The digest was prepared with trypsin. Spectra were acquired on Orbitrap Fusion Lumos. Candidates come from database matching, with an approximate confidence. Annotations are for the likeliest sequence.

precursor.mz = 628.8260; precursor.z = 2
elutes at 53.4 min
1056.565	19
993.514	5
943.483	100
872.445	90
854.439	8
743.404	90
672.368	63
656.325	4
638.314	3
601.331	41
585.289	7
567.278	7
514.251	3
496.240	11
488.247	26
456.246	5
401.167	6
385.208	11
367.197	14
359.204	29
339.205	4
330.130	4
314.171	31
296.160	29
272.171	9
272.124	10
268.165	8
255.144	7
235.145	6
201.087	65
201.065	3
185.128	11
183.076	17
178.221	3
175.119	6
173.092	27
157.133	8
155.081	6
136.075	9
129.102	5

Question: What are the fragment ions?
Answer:
- y1, 175.119
- y2, 272.171
- y3, 359.204
- y4, 488.247
- y5, 601.331
- y6, 672.368
- y7, 743.404
- y8, 872.445
- y9, 943.483
- y10, 1056.565
- b2, 201.087
- b3, 314.171
- b4, 385.208
- b5, 514.251
- b6, 585.289
- b7, 656.325
- y2-NH3, 255.144
- y8-H2O, 854.439
- b2-H2O, 183.076
- b3-H2O, 296.160
- b4-H2O, 367.197
- b5-H2O, 496.240
- b6-H2O, 567.278
- b7-H2O, 638.314
- a2, 173.092
- int(AL-CO), 157.133
- int(AL), 185.128
- int(AEA), 272.124

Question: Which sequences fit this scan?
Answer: EALAEAALESPR
Assignment confidence: near certain, 99%

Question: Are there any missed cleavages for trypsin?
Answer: None present.

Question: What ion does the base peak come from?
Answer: m/z 943.483 is labelled y9, which refers to the last 9 residues (AEAALESPR), charge 1+.

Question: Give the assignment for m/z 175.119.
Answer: You are looking at y1 at m/z 175.119, which corresponds to the last residue (R), charge 1+.